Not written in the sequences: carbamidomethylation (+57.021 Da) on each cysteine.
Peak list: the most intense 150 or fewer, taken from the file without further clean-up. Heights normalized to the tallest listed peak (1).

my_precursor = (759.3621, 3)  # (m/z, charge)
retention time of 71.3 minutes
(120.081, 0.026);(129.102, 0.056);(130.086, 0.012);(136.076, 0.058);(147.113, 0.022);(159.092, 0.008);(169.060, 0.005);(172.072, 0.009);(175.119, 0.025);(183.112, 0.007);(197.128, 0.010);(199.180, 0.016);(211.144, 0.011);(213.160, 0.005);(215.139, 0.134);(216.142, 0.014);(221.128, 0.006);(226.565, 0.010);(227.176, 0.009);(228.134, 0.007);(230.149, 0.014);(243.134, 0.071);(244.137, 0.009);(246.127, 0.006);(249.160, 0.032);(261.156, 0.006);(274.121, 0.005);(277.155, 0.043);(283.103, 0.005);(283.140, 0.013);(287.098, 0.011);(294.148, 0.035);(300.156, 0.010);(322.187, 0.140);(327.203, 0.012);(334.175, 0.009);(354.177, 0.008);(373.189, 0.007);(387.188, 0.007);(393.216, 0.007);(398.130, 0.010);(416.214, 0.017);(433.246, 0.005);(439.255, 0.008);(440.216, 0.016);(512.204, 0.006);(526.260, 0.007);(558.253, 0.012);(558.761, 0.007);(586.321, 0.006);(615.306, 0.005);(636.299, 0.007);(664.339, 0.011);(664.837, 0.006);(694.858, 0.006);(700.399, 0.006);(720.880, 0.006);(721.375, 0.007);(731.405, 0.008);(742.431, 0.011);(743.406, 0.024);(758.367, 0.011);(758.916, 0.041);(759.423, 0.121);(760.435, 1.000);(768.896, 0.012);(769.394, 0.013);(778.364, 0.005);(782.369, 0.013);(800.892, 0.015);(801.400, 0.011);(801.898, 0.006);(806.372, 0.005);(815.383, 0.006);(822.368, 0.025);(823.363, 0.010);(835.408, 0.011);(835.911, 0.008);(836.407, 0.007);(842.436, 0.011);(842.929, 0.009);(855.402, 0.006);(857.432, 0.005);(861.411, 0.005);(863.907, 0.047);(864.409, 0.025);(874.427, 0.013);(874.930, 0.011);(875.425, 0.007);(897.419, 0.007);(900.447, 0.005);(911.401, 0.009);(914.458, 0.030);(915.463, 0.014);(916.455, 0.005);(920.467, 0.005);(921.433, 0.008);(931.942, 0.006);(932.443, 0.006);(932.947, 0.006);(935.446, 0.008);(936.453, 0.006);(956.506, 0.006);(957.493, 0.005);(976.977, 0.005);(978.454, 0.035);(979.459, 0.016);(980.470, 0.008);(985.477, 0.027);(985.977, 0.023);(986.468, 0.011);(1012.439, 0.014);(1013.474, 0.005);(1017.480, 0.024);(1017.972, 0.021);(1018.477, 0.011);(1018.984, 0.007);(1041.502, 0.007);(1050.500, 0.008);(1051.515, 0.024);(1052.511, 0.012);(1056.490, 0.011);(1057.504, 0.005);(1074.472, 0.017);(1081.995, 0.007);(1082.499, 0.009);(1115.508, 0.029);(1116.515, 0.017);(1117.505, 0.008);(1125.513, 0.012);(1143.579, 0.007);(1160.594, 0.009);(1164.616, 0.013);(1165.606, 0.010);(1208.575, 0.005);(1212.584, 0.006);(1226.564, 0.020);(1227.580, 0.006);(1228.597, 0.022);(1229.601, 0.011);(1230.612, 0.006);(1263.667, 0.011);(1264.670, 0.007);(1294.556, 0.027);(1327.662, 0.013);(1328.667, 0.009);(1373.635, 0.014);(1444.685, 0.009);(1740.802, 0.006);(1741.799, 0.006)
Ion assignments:
y1	147.11
y2	294.15
y3	393.22
y5	636.30
y7	822.37
y8	921.43
y9	978.45
y10	1115.51
y11	1228.60
y12	1327.66
y12²⁺	664.34
y13²⁺	720.88
y14²⁺	800.89
y15²⁺	874.43
y16²⁺	931.94
y18²⁺	1017.48
y19²⁺	1082.00
b2	243.13
b3	300.16
y1-H2O	129.10
y1-NH3	130.09
y2-CH4SO	230.15
y7-CH4SO	758.37
y8-CH4SO	857.43
y9-CH4SO	914.46
y10-CH4SO	1051.52
y12-CH4SO	1263.67
y14-CH4SO²⁺	768.90
y18-CH4SO²⁺	985.48
b5-NH3	512.20
b19-H2O²⁺	1056.49
a2	215.14
GND internal	287.10
CIV internal	373.19
immonium F	120.08
a2 isotope	216.14
b2 isotope	244.14
y12²⁺ isotope	664.84
y14-CH4SO²⁺ isotope	769.39
y14²⁺ isotope	801.40
y14²⁺ 2nd isotope	801.90
y15²⁺ isotope	874.93
y15²⁺ 2nd isotope	875.43
y9-CH4SO isotope	915.46
y16²⁺ isotope	932.44
y16²⁺ 2nd isotope	932.95
y9 isotope	979.46
y9 2nd isotope	980.47
y18-CH4SO²⁺ isotope	985.98
y10-CH4SO isotope	1052.51
y19²⁺ isotope	1082.50
y10 isotope	1116.52
y11 isotope	1229.60
y11 2nd isotope	1230.61
y12-CH4SO isotope	1264.67
y12 isotope	1328.67
Candidate: LEGNDFCIVLHGVGENEVM[Oxidation]K 0.99
Formula: C97H154N26O33S2; Calculated monoisotopic mass: 2275.0613 Da; Mass error: +1.4 ppm; Intensity explained: 30%; Cleavages seen: 17 of 19; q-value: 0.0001; Taxon: Fervidobacterium pennivorans; Neutral mass: 2275.064 Da

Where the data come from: The sample was taken from Fervidobacterium pennivorans DSM 9078. The sample: strain: DSM 9078; genome: CP003260. Digestion enzyme: trypsin. Instrument for these spectra: Orbitrap Exploris 480.